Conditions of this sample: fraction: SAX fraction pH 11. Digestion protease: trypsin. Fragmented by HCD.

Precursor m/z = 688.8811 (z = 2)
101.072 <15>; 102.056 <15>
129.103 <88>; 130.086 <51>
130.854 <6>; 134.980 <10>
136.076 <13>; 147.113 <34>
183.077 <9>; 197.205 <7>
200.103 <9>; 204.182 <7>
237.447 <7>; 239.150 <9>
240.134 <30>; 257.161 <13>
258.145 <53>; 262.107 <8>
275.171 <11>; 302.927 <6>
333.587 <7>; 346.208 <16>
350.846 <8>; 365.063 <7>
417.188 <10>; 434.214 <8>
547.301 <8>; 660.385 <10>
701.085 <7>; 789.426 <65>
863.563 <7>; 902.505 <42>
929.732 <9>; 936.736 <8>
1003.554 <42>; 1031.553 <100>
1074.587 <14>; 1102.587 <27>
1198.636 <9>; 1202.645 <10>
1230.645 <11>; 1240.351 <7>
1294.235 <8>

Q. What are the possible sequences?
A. YNRLLELEAQK
P(correct): 0.99

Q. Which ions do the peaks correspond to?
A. b8 1031.55; y1-18 129.10; b6 789.43; y2-17 258.15; y1-17 130.09; b7 902.51; a8 1003.55; y1 147.11; b9 1102.59; y3 346.21; E immonium 102.06; Q immonium 101.07; a9 1074.59; Y immonium 136.08; y2-18 257.16; b10 1230.65; y2 275.17; b5 660.39; b3-17 417.19; a10 1202.65; int. AQ 200.10; b4 547.30; b3 434.21